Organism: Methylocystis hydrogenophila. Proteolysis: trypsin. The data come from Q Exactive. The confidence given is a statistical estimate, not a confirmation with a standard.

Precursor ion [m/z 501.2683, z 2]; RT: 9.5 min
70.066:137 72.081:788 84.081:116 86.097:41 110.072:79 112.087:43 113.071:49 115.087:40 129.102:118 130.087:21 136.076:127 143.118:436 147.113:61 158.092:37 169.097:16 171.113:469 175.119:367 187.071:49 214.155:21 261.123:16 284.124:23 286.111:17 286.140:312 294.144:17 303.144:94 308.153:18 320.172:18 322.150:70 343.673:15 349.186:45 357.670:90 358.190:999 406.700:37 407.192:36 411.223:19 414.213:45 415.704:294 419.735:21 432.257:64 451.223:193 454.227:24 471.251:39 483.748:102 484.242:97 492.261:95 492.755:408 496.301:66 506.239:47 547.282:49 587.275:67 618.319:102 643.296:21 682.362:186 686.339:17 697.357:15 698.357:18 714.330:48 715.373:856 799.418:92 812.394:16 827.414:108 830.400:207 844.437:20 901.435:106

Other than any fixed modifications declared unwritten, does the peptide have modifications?
No, there is none to report.

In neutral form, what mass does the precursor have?
1000.522 Da, i.e. (m/z − 1.00728) × 2.

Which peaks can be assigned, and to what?
y1 (175.119), y4 (496.301), y6 (682.362), y7 2+ (419.735), b2 (320.172), b4 (506.239), b5 (643.296), b5 2+ (322.150), b6 (714.330), b6 2+ (357.670), b7 (827.414), b7 2+ (414.213), y1-NH3 (158.092), y7-NH3 2+ (411.223), b2-NH3 (303.144), a6 (686.339), a7 (799.418), precursor-H2O 2+ (492.261), precursor-NH3 2+ (492.755), L/I immonium (86.097), H immonium (110.072), R-NH3 immonium (112.087), Y immonium (136.076)

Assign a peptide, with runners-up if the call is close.
YRGEHALR, confident